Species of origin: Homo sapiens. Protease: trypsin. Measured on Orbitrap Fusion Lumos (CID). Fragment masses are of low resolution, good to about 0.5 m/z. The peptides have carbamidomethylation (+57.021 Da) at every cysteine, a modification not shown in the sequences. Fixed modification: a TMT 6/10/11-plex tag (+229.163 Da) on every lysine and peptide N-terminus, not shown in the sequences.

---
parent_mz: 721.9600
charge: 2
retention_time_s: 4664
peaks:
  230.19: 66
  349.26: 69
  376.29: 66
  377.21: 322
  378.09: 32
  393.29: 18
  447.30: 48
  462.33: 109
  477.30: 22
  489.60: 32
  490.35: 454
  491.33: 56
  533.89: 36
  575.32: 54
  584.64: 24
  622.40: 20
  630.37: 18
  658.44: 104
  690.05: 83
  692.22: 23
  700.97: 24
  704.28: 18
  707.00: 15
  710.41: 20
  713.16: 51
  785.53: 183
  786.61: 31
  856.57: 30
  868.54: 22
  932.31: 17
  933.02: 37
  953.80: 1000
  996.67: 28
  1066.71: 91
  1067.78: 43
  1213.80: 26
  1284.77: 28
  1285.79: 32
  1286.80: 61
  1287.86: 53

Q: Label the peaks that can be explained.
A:
ion	m/z
y1+ +K	376.29
y2+ +A	447.30
y3+ +Q	575.32
y5+ +PI	785.53
y6+ +A	856.57
y7+ +P	953.80
y7++	477.30
y8+ +I	1066.71
y8++	533.89
b1+ +F	377.21
b2+ +I	490.35
b4+ +PA	658.44
b6+ +PI	868.54
b7+ +Q	996.67
a1+	349.26
a2+	462.33
p-H2O++	713.16
b1+ isotope	378.09
b2+ isotope	491.33
y5+ isotope	786.61

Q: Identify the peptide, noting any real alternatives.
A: FIPAPIQAK - almost certain

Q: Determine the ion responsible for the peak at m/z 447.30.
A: Ion: y2+. m/z: 447.30. Corresponds to the last 2 residues (AK), charge 1+.

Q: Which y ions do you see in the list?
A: y1, y2, y3, y5, y6, y7 and y8.